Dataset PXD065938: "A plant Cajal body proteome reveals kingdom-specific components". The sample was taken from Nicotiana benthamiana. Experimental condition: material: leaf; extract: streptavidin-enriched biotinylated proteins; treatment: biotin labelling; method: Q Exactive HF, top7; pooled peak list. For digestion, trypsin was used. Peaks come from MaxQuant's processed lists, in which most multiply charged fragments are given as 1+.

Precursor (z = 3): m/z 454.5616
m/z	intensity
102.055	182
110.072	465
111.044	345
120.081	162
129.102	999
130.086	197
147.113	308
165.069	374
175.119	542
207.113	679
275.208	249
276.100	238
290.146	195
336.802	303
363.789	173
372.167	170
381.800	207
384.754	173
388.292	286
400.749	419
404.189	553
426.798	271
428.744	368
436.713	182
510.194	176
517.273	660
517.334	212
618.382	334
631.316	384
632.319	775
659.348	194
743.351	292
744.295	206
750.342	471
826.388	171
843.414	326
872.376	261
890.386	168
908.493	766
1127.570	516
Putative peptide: SFHEQDTEIKK
Match probability: 0.99
Mods: none; Calculated monoisotopic mass: 1360.6623 Da; Error: +0.5 ppm; Matched intensity: 37%; Source protein: 1-aminocyclopropane-1-carboxylate oxidase homolog 1 (LOC107773731, A0A1S3Y9G5)
Fragment matches: 129.102 y1-H2O, 207.113 a2, 1127.570 y9, 110.072 imm(H), 618.382 y5, 147.113 y1, 388.292 y3, 275.208 y2, 517.334 y4, 744.295 b6, 130.086 y1-NH3, 102.055 imm(E), 510.194 internal HEQD, 372.167 b3, 120.081 imm(F)